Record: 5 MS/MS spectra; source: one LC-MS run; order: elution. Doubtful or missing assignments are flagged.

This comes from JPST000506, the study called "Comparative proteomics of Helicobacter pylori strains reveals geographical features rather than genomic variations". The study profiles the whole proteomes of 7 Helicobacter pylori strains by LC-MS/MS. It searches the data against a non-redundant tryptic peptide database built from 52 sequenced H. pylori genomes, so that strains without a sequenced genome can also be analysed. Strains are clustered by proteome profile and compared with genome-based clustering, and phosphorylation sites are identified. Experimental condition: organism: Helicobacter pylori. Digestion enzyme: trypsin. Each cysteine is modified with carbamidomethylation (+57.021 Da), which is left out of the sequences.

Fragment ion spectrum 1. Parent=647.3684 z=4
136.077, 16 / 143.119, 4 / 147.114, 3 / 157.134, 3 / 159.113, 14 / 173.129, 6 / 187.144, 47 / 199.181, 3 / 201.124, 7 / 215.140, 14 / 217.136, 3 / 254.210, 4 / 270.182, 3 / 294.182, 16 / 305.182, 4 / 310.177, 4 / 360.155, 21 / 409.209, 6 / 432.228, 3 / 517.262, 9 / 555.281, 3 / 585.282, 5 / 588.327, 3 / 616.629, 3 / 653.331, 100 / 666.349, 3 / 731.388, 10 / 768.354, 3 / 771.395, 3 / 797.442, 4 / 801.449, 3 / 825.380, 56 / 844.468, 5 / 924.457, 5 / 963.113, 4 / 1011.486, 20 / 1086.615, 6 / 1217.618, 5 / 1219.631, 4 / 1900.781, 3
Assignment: VGLFGGAGVGKTVIIMELIHNVAYK, good, 90%
Interpreted peaks: 136.077 -> imm(Y), 147.114 -> y(1), 270.182 -> b(3), 310.177 -> y(2), 731.388 -> y(6), 797.442 -> b(10)-H2O, 844.468 -> y(7), 1086.615 -> y(9), 1217.618 -> y(10)
Probable second peptide in the scan: TLIDATLSLSVGDPFDFK/3 at m/z 647.01, with 215.140 -> b(2), 294.182 -> y(2), 409.209 -> y(3), 653.331 -> y(5), 768.354 -> y(6), 825.380 -> y(7), 1011.486 -> y(9)

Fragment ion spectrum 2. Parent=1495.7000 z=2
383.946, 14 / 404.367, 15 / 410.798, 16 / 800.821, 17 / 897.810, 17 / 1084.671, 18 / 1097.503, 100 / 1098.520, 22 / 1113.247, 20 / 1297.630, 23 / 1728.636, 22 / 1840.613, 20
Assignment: EDAESYLGESVTEAVITVPAYFNDSQR, tentative, 60%; alternatively anything else, tentative, 40%
Interpreted peaks: 1097.503 -> y(9), 1297.630 -> y(11)

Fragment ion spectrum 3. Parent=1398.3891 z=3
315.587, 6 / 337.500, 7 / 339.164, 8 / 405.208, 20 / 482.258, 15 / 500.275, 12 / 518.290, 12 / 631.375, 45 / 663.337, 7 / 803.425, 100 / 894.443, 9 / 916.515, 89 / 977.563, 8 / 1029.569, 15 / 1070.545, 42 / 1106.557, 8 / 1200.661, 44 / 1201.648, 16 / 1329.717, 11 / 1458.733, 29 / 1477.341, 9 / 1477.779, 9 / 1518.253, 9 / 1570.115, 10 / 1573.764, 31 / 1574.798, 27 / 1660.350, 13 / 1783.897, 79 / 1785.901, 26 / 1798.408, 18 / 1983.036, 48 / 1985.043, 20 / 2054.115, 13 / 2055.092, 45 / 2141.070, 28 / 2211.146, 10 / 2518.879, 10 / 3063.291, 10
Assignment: IVGETIYLTAIQEDSHVIAPASTPIDEEGNILGDLIETR, good, 85%; alternatively anything else, speculative, 15%
Interpreted peaks: 405.208 -> y(3), 482.258 -> b(5)-H2O, 500.275 -> b(5), 518.290 -> y(4), 631.375 -> y(5), 803.425 -> y(7), 916.515 -> y(8), 1070.545 -> y(20)^2, 1200.661 -> y(11), 1329.717 -> y(12), 1458.733 -> y(13), 1573.764 -> y(14), 1783.897 -> y(16), 1983.036 -> b(18), 2054.115 -> b(19), 2211.146 -> y(21)

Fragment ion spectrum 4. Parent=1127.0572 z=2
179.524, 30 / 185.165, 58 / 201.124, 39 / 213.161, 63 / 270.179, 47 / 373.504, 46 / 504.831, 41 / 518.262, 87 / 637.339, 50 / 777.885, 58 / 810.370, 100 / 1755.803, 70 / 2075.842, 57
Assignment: VIGIDLGTTNSAMAVYEGNEAK, tentative, 60%; alternatively anything else, tentative, 40%
Interpreted peaks: 185.165 -> a(2), 201.124 -> y(2)-NH3, 213.161 -> b(2), 270.179 -> b(3), 518.262 -> y(5), 810.370 -> y(7), 1755.803 -> y(17)

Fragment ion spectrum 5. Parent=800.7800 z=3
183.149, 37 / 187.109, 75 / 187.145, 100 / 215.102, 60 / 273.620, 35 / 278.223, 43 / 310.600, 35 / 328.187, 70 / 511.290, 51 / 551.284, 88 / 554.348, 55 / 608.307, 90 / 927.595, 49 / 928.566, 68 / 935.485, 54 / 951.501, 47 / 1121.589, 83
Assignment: DVLLLDVTPLSLGIETLGGVM[+15.9949]TK, good, 90%
Interpreted peaks: 187.109 -> a(2), 215.102 -> b(2), 328.187 -> b(3), 551.284 -> y(5), 554.348 -> b(5), 608.307 -> y(6), 1121.589 -> y(11)